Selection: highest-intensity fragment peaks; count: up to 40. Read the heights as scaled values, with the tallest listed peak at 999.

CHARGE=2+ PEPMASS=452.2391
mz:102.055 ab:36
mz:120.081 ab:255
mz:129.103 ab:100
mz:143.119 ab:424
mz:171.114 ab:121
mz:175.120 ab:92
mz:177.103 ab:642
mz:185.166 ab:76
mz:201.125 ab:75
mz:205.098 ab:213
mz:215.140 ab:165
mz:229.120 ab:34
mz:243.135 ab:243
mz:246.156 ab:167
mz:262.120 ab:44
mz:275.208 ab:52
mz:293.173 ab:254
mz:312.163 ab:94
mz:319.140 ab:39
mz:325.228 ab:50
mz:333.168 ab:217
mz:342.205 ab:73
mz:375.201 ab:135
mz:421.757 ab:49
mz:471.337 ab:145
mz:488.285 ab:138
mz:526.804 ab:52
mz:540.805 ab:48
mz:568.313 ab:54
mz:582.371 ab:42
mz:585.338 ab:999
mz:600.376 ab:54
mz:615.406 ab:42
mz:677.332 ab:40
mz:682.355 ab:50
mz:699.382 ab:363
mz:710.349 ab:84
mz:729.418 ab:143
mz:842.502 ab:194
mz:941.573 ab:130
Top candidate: GFNPLEAR (99%)
Modifications: none; Chemical formula: C40H62N12O12; Calculated monoisotopic mass: 902.4610 Da; Error: +2.9 ppm; Cleavages seen: 6 of 7; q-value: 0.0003; Protein's organism: Acididesulfobacillus acetoxydans; Measured neutral mass: 902.464 Da; Stretches of unproven order: G1-F2
Identified fragments: 102.055: immonium E, 120.081: immonium F, 175.120: y1, 177.103: a2, 205.098: b2, 215.140: internal-LE-CO, 243.135: internal-LE, 246.156: y2, 262.120: internal-FN, 293.173: y5++, 319.140: b3, 375.201: y3, 488.285: y4, 568.313: y5-NH3, 585.338: y5, 682.355: y6-NH3, 699.382: y6
Probably mixed in: AVIEVLEEPVKK, charge 3, m/z 451.94; its peaks: 171.114: b2, 275.208: y2, 600.376: y5, 729.418: y6, 842.502: y7, 941.573: y8

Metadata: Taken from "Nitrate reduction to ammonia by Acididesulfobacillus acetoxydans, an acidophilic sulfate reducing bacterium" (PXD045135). Taxonomy: Acididesulfobacillus acetoxydans. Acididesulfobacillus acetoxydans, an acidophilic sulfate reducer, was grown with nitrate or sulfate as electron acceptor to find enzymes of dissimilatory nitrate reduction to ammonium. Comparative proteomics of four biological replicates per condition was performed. Sample conditions: strain: DSM 29876; material: cells; medium: anoxic basal medium with glycerol and yeast extract; time: mid-exponential phase; treatment: sulfate as electron acceptor (20 mM sulfate). Digest: trypsin. MS/MS on Orbitrap Exploris 480, fragmentation by HCD.